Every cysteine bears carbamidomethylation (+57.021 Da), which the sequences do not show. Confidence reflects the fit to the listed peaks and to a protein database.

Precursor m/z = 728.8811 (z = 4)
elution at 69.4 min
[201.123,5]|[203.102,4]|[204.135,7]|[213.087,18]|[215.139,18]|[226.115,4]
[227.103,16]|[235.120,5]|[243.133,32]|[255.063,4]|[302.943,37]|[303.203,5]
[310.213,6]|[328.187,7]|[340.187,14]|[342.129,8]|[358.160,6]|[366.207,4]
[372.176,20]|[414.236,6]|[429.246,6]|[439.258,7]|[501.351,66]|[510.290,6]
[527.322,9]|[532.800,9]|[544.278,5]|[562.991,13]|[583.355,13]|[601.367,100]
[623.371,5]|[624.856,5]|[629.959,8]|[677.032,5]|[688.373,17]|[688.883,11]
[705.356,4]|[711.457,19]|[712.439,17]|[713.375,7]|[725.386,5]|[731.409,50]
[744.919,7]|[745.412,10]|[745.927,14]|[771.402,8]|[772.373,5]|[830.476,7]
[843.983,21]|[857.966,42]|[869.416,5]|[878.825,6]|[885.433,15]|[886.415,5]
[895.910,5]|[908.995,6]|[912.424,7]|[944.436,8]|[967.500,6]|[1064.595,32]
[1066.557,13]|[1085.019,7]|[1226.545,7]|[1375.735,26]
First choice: AKDVIEDNPDEPVLEALPHVPPSFVGK (probable, 90%)
PTMs: none | Error: -0.5 ppm | Backbone bonds with an ion: 12 of 26 | From protein: DBF4-type zinc finger-containing protein 2 (ZDBF2, Q9HCK1) | Position in protein: 1804-1830 | Protein's organism: Homo sapiens
Assignments: {"y2": 204.135, "y3": 303.203, "int PVL": 310.213, "int DVI": 328.187, "int PDE": 342.129, "int IED": 358.160, "y7^2+": 366.207, "b4": 414.236, "int EPVL": 439.258, "b5-NH3": 510.290, "b5": 527.322, "y10^2+": 532.800, "y16^3+": 562.991, "y12^2+": 624.856, "y7": 731.409, "y14^2+": 745.927, "b7": 771.402, "y8": 830.476, "y16^2+": 843.983, "b8": 885.433, "y10": 1064.595, "b11": 1226.545}

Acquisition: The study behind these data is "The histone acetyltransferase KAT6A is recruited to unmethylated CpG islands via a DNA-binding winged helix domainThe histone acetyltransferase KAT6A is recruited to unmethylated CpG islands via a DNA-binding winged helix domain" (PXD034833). The material is from Homo sapiens. Sample conditions: strain: HEK293; material: cells; extract: FLAG immunoprecipitation. The sample was digested using trypsin. Instrument used: Q Exactive HF. Fragmentation used: HCD.